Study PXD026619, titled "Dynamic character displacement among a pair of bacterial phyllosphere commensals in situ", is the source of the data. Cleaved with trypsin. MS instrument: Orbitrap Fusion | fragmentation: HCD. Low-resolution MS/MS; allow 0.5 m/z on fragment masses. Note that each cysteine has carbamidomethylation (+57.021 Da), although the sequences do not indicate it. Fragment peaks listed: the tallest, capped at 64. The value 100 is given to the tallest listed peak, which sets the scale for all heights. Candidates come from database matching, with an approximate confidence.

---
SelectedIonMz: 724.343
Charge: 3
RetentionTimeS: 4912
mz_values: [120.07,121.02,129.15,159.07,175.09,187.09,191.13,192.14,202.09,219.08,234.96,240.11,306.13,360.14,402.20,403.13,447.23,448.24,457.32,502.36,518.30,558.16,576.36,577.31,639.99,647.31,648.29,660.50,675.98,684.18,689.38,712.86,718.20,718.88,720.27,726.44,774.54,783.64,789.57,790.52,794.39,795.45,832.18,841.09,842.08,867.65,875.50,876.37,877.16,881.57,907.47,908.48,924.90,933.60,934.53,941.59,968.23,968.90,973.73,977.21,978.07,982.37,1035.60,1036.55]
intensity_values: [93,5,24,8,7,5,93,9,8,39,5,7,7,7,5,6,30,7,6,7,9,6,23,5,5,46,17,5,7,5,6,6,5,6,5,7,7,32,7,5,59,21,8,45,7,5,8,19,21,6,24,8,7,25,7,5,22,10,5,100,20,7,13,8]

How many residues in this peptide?
Peptide length = 19 residues.

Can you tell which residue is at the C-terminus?
Residue: arginine (R).

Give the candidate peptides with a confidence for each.
AFSNADNTWEKIFAESGQR
Certainty: 99%

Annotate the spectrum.
y17^2+ = 977.21, a2 = 191.13, immonium F = 120.07, y7 = 794.39, y6 = 647.31, y14^2+ = 841.09, b2 = 219.08, y13^2+ = 783.64, y4 = 447.23, y16^2+ = 933.60, y8 = 907.47, y5 = 576.36, y7 iso1 = 795.45, y15^2+ = 876.37, y6 iso1 = 648.29, y9 = 1035.60, y9^2+ = 518.30, immonium W = 159.07, y9 iso1 = 1036.55, y8 iso1 = 908.48, b3 = 306.13, y1 = 175.09, y12^2+ = 726.44, y11^2+ = 675.98, y4 iso1 = 448.24, y3 = 360.14, b12^2+ = 689.38, b4-NH3 = 403.13, y5 iso1 = 577.31, b4-H2O = 402.20, b7 = 720.27

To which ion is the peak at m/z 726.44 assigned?
The peak at m/z 726.44 belongs to y12^2+, i.e. the last 12 residues (TWEKIFAESGQR), charge 2+.

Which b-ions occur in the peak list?
b2, b3, b7 and b12.

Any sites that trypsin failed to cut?
1, on the C-terminal side of K11.